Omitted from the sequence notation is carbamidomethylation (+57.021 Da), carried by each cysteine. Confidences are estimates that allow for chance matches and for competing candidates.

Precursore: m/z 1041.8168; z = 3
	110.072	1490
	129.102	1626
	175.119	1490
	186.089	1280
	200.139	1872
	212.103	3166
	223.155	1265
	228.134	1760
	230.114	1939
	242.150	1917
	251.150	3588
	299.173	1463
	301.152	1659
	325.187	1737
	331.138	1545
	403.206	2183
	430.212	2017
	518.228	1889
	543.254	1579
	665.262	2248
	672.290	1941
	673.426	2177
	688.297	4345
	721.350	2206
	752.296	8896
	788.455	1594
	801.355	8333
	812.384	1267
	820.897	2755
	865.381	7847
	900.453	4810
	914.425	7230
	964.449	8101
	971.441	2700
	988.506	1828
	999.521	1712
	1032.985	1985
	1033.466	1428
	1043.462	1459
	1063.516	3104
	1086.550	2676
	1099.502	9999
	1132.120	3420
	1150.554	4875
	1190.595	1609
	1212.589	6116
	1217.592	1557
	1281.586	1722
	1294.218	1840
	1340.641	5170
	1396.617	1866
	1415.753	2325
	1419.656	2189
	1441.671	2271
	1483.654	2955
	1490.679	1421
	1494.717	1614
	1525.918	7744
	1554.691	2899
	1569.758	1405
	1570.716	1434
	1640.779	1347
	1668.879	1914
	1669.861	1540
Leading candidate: HLYEEELGQLQTQASDMSVVLSM(+15.99)DNNR
Certainty: very high
Competing matches: none in contention
Intensity explained: 72%; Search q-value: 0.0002; Protein: Keratin, type II cytoskeletal 78 (KRT78, A6QNX5); Residues: 242-268; Taxon: Bos taurus
Fragment assignments: y1+ (175.119) | y3+ (403.206) | y4+ (518.228) | y5+ (665.262) | y6+ (752.296) | y7+ (865.381) | y8+ (964.449) | y9+ (1063.516) | y10+ (1150.554) | y11+ (1281.586) | y12+ (1396.617) | y13+ (1483.654) | y14+ (1554.691) | b2+ (251.150) | b4+ (543.254) | b5+ (672.290) | b7+ (914.425) | b8+ (971.441) | b9+ (1099.502) | b10+ (1212.589) | b11+ (1340.641) | b12+ (1441.671) | b12++ (721.350) | b13+ (1569.758) | b14+ (1640.779) | b14++ (820.897) | y6-CH4SO+ (688.297) | y8-CH4SO+ (900.453) | y9-CH4SO+ (999.521) | y10-CH4SO+ (1086.550) | y11-CH4SO+ (1217.592) | y13-CH4SO+ (1419.656) | y14-CH4SO+ (1490.679) | b14-NH3++ (812.384) | a2+ (223.155) | int(GQ) (186.089) | int(QT-H2O) (212.103) | int(QT) (230.114) | int(QL) (242.150) | int(LGQ) (299.173) | int(TQA) (301.152) | H immonium (110.072)

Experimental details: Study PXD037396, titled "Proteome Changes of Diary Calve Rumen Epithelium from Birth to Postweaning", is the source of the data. The specimen is from Bos taurus. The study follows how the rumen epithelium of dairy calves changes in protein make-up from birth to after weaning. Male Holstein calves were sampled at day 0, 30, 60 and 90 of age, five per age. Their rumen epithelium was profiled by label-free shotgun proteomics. Sample conditions: strain: Holstein; material: rumen epithelium. For digestion, trypsin was used. Spectra from Q Exactive HF, fragmentation method HCD.